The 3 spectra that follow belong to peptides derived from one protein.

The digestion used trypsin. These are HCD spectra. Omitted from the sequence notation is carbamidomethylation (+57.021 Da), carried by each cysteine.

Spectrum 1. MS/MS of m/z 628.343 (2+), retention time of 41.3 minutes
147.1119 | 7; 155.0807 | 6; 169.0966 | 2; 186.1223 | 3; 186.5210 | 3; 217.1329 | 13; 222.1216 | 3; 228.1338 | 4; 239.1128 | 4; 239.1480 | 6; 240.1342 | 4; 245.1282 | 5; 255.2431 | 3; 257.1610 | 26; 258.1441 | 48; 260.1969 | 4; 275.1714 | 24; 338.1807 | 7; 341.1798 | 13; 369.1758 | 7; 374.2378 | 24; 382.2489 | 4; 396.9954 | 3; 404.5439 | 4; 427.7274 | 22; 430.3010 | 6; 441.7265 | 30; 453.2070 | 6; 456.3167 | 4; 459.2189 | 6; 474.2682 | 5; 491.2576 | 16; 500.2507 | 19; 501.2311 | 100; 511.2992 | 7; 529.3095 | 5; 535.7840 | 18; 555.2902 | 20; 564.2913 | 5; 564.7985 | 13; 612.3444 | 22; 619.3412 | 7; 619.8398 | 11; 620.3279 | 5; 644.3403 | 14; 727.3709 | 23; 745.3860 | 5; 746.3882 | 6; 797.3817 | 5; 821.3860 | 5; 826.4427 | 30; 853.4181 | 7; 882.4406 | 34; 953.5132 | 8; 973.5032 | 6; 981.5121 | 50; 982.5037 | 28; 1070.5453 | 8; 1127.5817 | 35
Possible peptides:
  KGPFVDTHVQK, high, 99%
Fragment assignments:
147.1119 | 7 "y1"; 155.0807 | 6 "int(GP)"; 169.0966 | 2 "b2-NH3"; 186.1223 | 3 "b2"; 186.5210 | 3 "?"; 217.1329 | 13 "int(PF-CO)"; 222.1216 | 3 "?"; 228.1338 | 4 "int(VQ)"; 239.1128 | 4 "int(TH)"; 239.1480 | 6 "?"; 240.1342 | 4 "?"; 245.1282 | 5 "int(PF)"; 255.2431 | 3 "?"; 257.1610 | 26 "y2-H2O"; 258.1441 | 48 "y2-NH3"; 260.1969 | 4 "?"; 275.1714 | 24 "y2"; 338.1807 | 7 "int(THV)"; 341.1798 | 13 "?"; 369.1758 | 7 "?"; 374.2378 | 24 "y3"; 382.2489 | 4 "?"; 396.9954 | 3 "?"; 404.5439 | 4 "?"; 427.7274 | 22 "?"; 430.3010 | 6 "?"; 441.7265 | 30 "b8++"; 453.2070 | 6 "int(VDTH)"; 456.3167 | 4 "?"; 459.2189 | 6 "int(PFVD)"; 474.2682 | 5 "?"; 491.2576 | 16 "b9++"; 500.2507 | 19 "?"; 501.2311 | 100 "?"; 511.2992 | 7 "y4"; 529.3095 | 5 "b5"; 535.7840 | 18 "y9++"; 555.2902 | 20 "b10++"; 564.2913 | 5 "y10++"; 564.7985 | 13 "?"; 612.3444 | 22 "y5"; 619.3412 | 7 "prec-H2O++"; 619.8398 | 11 "prec-NH3++"; 620.3279 | 5 "?"; 644.3403 | 14 "b6"; 727.3709 | 23 "y6"; 745.3860 | 5 "b7"; 746.3882 | 6 "?"; 797.3817 | 5 "?"; 821.3860 | 5 "?"; 826.4427 | 30 "y7"; 853.4181 | 7 "?"; 882.4406 | 34 "b8"; 953.5132 | 8 "a9"; 973.5032 | 6 "y8"; 981.5121 | 50 "b9"; 982.5037 | 28 "?"; 1070.5453 | 8 "y9"; 1127.5817 | 35 "y10"

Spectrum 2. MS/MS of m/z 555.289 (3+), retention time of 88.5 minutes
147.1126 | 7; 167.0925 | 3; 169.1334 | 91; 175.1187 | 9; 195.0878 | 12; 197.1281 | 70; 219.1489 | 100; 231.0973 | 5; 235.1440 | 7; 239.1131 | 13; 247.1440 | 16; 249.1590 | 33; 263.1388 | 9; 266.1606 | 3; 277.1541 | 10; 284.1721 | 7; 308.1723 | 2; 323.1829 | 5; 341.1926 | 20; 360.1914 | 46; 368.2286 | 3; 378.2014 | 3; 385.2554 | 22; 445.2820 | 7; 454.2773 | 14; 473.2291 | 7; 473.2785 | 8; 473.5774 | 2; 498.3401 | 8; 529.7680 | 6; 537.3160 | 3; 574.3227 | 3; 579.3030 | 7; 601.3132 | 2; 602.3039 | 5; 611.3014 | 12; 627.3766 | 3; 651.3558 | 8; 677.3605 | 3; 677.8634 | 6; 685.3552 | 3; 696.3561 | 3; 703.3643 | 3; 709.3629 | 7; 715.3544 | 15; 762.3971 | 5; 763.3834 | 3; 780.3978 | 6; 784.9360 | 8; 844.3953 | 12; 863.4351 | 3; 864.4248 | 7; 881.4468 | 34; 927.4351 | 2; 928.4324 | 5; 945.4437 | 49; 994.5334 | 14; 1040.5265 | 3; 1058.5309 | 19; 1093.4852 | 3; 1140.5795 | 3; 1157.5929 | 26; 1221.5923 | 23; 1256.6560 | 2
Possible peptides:
  FVPVYITENM[Oxidation]IGHK, high, 99%
Fragment assignments:
147.1126 | 7 "y1"; 167.0925 | 3 "?"; 169.1334 | 91 "?"; 175.1187 | 9 "?"; 195.0878 | 12 "?"; 197.1281 | 70 "?"; 219.1489 | 100 "a2"; 231.0973 | 5 "?"; 235.1440 | 7 "?"; 239.1131 | 13 "?"; 247.1440 | 16 "b2"; 249.1590 | 33 "?"; 263.1388 | 9 "?"; 266.1606 | 3 "y2-H2O"; 277.1541 | 10 "?"; 284.1721 | 7 "y2"; 308.1723 | 2 "int(IGH)"; 323.1829 | 5 "y3-H2O"; 341.1926 | 20 "y3"; 360.1914 | 46 "int(PVY)"; 368.2286 | 3 "?"; 378.2014 | 3 "int(YIT)"; 385.2554 | 22 "?"; 445.2820 | 7 "?"; 454.2773 | 14 "y4"; 473.2291 | 7 "y8++"; 473.2785 | 8 "int(PVYI)"; 473.5774 | 2 "?"; 498.3401 | 8 "?"; 529.7680 | 6 "y9++"; 537.3160 | 3 "y5-CH4SO"; 574.3227 | 3 "int(PVYIT)"; 579.3030 | 7 "y10-CH4SO++"; 601.3132 | 2 "y5"; 602.3039 | 5 "?"; 611.3014 | 12 "y10++"; 627.3766 | 3 "?"; 651.3558 | 8 "y6-CH4SO"; 677.3605 | 3 "y12-CH4SO++"; 677.8634 | 6 "?"; 685.3552 | 3 "?"; 696.3561 | 3 "?"; 703.3643 | 3 "int(PVYITE)"; 709.3629 | 7 "y12++"; 715.3544 | 15 "y6"; 762.3971 | 5 "?"; 763.3834 | 3 "?"; 780.3978 | 6 "y7-CH4SO"; 784.9360 | 8 "?"; 844.3953 | 12 "y7"; 863.4351 | 3 "?"; 864.4248 | 7 "?"; 881.4468 | 34 "y8-CH4SO"; 927.4351 | 2 "y8-H2O"; 928.4324 | 5 "?"; 945.4437 | 49 "y8"; 994.5334 | 14 "y9-CH4SO"; 1040.5265 | 3 "y9-H2O"; 1058.5309 | 19 "y9"; 1093.4852 | 3 "?"; 1140.5795 | 3 "?"; 1157.5929 | 26 "y10-CH4SO"; 1221.5923 | 23 "y10"; 1256.6560 | 2 "y11-CH4SO"

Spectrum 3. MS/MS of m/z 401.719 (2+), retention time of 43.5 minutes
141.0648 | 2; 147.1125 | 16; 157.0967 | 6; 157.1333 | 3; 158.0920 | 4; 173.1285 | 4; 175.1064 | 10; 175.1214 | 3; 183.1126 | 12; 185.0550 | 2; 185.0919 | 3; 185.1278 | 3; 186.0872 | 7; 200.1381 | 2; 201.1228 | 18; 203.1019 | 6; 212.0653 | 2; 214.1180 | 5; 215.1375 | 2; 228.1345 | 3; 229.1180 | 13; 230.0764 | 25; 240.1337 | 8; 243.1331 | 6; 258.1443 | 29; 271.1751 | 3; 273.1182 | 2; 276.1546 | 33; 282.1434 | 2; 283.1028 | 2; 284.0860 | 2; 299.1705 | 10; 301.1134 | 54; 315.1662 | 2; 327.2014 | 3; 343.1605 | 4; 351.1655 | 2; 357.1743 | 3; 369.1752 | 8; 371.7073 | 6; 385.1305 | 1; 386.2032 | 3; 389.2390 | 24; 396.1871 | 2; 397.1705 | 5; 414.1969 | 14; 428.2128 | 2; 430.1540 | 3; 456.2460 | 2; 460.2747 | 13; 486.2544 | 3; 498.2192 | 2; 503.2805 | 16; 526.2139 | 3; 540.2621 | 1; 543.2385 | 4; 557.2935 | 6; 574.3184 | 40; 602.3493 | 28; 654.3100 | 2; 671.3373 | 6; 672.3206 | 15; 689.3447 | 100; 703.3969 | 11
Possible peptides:
  IDNALEK, high, 99%
Fragment assignments:
141.0648 | 2 "?"; 147.1125 | 16 "y1"; 157.0967 | 6 "?"; 157.1333 | 3 "int(AL-CO)"; 158.0920 | 4 "int(NA-CO)"; 173.1285 | 4 "?"; 175.1064 | 10 "?"; 175.1214 | 3 "?"; 183.1126 | 12 "?"; 185.0550 | 2 "?"; 185.0919 | 3 "?"; 185.1278 | 3 "int(AL)"; 186.0872 | 7 "int(NA)"; 200.1381 | 2 "?"; 201.1228 | 18 "a2"; 203.1019 | 6 "?"; 212.0653 | 2 "?"; 214.1180 | 5 "?"; 215.1375 | 2 "int(LE-CO)"; 228.1345 | 3 "?"; 229.1180 | 13 "b2"; 230.0764 | 25 "int(DN)"; 240.1337 | 8 "?"; 243.1331 | 6 "int(LE)"; 258.1443 | 29 "y2-H2O"; 271.1751 | 3 "?"; 273.1182 | 2 "?"; 276.1546 | 33 "y2"; 282.1434 | 2 "?"; 283.1028 | 2 "?"; 284.0860 | 2 "?"; 299.1705 | 10 "int(NAL)"; 301.1134 | 54 "int(DNA)"; 315.1662 | 2 "a3"; 327.2014 | 3 "?"; 343.1605 | 4 "b3"; 351.1655 | 2 "?"; 357.1743 | 3 "?"; 369.1752 | 8 "?"; 371.7073 | 6 "?"; 385.1305 | 1 "?"; 386.2032 | 3 "a4"; 389.2390 | 24 "y3"; 396.1871 | 2 "b4-H2O"; 397.1705 | 5 "b4-NH3"; 414.1969 | 14 "b4"; 428.2128 | 2 "int(NALE)"; 430.1540 | 3 "?"; 456.2460 | 2 "?"; 460.2747 | 13 "y4"; 486.2544 | 3 "?"; 498.2192 | 2 "?"; 503.2805 | 16 "?"; 526.2139 | 3 "?"; 540.2621 | 1 "?"; 543.2385 | 4 "?"; 557.2935 | 6 "y5-NH3"; 574.3184 | 40 "y5"; 602.3493 | 28 "?"; 654.3100 | 2 "?"; 671.3373 | 6 "y6-H2O"; 672.3206 | 15 "y6-NH3"; 689.3447 | 100 "y6"; 703.3969 | 11 "?"

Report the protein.
Small ribosomal subunit protein uS19 (rpsS, Q6MJ18, Bdellovibrio bacteriovorus).

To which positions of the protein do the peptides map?
KGPFVDTHVQK (7-17), IDNALEK (19-25), FVPVYITENMIGHK (57-70).

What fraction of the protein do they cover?
34%, that is 32 of 95 residues.